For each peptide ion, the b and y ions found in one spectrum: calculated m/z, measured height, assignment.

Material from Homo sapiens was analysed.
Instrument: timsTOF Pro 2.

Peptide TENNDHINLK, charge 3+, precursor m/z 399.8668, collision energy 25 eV
- 244.166/196 y4^2+
- 260.197/333 y2
- 312.695/379 y5^2+
- 370.208/309 y6^2+
- 374.240/522 y3
- 412.680/192 b7^2+
- 427.230/381 y7^2+
- 459.183/179 b4
- 484.251/999 y8^2+
- 487.324/293 y4
- 548.773/104 y9^2+
- 574.210/126 b5
- 624.383/183 y5
- 711.269/240 b6
- 739.410/218 y6
- 824.353/143 b7
- 853.453/249 y7
- 938.396/143 b8
- 967.496/194 y8

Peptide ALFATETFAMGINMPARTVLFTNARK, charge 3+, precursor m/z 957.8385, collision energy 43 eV
- 332.197/710 b3
- 403.234/556 b4
- 687.404/781 y12^2+
- 734.372/500 b7
- 809.946/858 y14^2+
- 849.494/338 y7
- 881.440/633 b8
- 894.999/823 y16^2+
- 952.477/858 b9
- 960.519/999 y17^2+
- 962.476/450 b18^2+
- 996.037/809 y18^2+
- 1069.572/823 y19^2+
- 1083.518/675 b10
- 1120.096/584 y20^2+
- 1184.617/471 y21^2+
- 1192.611/288 b22^2+
- 1235.141/598 y22^2+
- 1270.659/999 y23^2+
- 1344.193/675 y24^2+

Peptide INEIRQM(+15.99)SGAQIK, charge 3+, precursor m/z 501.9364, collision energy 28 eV
- 357.177/474 b3
- 516.314/331 y5
- 517.774/551 y9^2+
- 574.316/331 y10^2+
- 603.346/164 y6
- 638.838/999 y11^2+
- 695.859/693 y12^2+
- 878.440/245 y8

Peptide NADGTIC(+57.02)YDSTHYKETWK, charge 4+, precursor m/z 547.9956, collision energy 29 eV
- 333.192/247 y2
- 434.240/213 y3
- 459.183/237 b5
- 496.253/201 y7^2+
- 546.777/271 y8^2+
- 563.282/201 y4
- 572.267/247 b6
- 590.293/201 y9^2+
- 647.807/293 y10^2+
- 691.377/140 y5
- 729.338/999 y11^2+
- 732.298/169 b7
- 809.354/464 y12^2+
- 854.441/143 y6
- 865.896/322 y13^2+
- 916.420/155 y14^2+
- 991.500/90 y7
- 1092.547/339 y8
- 1179.579/264 y9
- 1294.606/213 y10

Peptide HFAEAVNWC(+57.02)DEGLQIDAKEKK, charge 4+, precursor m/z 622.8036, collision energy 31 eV
- 275.208/356 y2
- 285.135/497 b2
- 356.172/722 b3
- 404.250/464 y3
- 478.225/605 b8^2+
- 480.280/586 y8^2+
- 485.214/689 b4
- 532.345/628 y4
- 556.251/999 b5
- 565.332/455 y10^2+
- 603.382/464 y5
- 629.854/399 y11^2+
- 655.320/769 b6
- 687.367/872 y12^2+
- 718.409/591 y6
- 767.383/966 y13^2+
- 769.363/647 b7
- 831.493/478 y7
- 860.422/286 y14^2+
- 917.444/727 y15^2+
- 955.442/42 b8
- 959.552/370 y8
- 1072.636/253 y9
- 1129.658/370 y10
- 1533.758/89 y13

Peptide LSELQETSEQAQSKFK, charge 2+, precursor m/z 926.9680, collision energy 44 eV
- 294.181/902 y2
- 422.276/999 y3
- 443.250/830 b4
- 509.308/370 y4
- 571.309/701 b5
- 637.367/483 y5
- 801.399/500 b7
- 836.462/846 y7
- 888.431/693 b8
- 965.505/354 y8
- 1052.537/926 y9
- 1153.585/725 y10
- 1216.569/459 b11
- 1282.627/604 y11
- 1431.660/540 b13
- 1559.755/725 b14

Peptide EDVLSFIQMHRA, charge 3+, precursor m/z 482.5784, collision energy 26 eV
- 321.661/584 y5^2+
- 378.203/752 y6^2+
- 383.215/427 y3
- 495.253/764 y8^2+
- 514.255/572 y4
- 551.795/915 y9^2+
- 601.329/415 y10^2+
- 642.314/999 y5
- 755.398/265 y6
- 902.466/644 y7
- 989.499/391 y8
- 1102.583/331 y9

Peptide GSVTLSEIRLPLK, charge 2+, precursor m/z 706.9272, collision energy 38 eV
- 739.519/284 y6
- 868.561/350 y7
- 955.594/288 y8
- 1056.605/160 b10
- 1068.678/999 y9
- 1169.725/569 y10

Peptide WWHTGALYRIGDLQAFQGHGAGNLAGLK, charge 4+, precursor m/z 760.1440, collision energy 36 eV
- 317.218/368 y3
- 373.166/353 b2
- 388.255/306 y4
- 469.264/999 y10^2+
- 497.775/498 y11^2+
- 510.225/255 b3
- 561.804/631 y12^2+
- 611.273/415 b4
- 668.294/576 b5
- 672.404/443 y7
- 739.331/227 b6
- 800.462/215 y9
- 852.415/470 b7
- 877.453/153 y18^2+
- 933.995/435 y19^2+
- 937.521/247 y10
- 994.543/235 y11
- 1022.513/235 b17^2+
- 1214.148/357 y24^2+
- 1269.670/153 y13

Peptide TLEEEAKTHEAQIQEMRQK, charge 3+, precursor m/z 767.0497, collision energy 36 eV
- 344.182/578 b3
- 562.313/999 y4
- 584.778/490 b10^2+
- 602.267/574 b5
- 630.822/791 y10^2+
- 673.304/481 b6
- 684.326/444 b12^2+
- 691.356/190 y5
- 699.351/652 y11^2+
- 740.868/569 b13^2+
- 749.875/472 y12^2+
- 801.399/213 b7
- 804.897/393 b14^2+
- 813.923/527 y13^2+
- 819.414/208 y6
- 849.441/500 y14^2+
- 869.418/65 b15^2+
- 913.963/721 y15^2+
- 932.498/449 y7
- 978.484/458 y16^2+
- 1043.005/426 y17^2+
- 1060.557/439 y8
- 1131.594/453 y9
- 1260.636/537 y10
- 1480.728/370 b13

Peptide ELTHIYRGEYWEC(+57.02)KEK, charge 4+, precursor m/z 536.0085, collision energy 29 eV
- 243.134/481 b2
- 282.644/722 y4^2+
- 404.250/340 y3
- 550.280/849 b9^2+
- 564.281/336 y4
- 594.325/377 b5
- 631.812/667 b10^2+
- 693.324/999 y5
- 757.388/436 b6
- 774.351/427 y11^2+
- 789.373/354 b12^2+
- 830.893/490 y12^2+
- 869.388/531 b13^2+
- 879.403/186 y6
- 899.422/718 y13^2+
- 949.946/327 y14^2+
- 1042.466/127 y7
- 1099.553/318 b9
- 1228.530/431 y9
- 1262.616/54 b10

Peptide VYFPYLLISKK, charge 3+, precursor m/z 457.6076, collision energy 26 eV
- 362.240/435 y3
- 410.207/814 b3
- 475.324/379 y4
- 481.308/999 y8^2+
- 588.408/411 y5
- 701.492/572 y6
- 864.555/201 y7
- 961.608/524 y8
- 1108.677/830 y9

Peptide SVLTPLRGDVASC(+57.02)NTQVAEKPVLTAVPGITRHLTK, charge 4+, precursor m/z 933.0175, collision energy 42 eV
- 401.239/402 b4
- 511.809/999 y9^2+
- 555.319/370 b11^2+
- 611.376/146 b6
- 654.405/280 y5
- 755.452/366 y6
- 786.396/292 b15^2+
- 801.988/524 y15^2+
- 824.499/309 b8
- 850.425/487 b16^2+
- 866.036/349 y16^2+
- 899.959/435 b17^2+
- 925.558/366 y8
- 935.478/89 b18^2+
- 939.526/166 b9
- 966.075/430 y18^2+
- 999.999/374 b19^2+
- 1015.610/483 y19^2+
- 1022.611/378 y9
- 1064.047/296 b20^2+
- 1079.639/520 y20^2+
- 1109.631/211 b11
- 1162.107/406 b22^2+
- 1187.184/479 y22^2+
- 1304.692/215 b25^2+
- 1310.716/329 y24^2+
- 1356.694/126 b13
- 1571.785/126 b15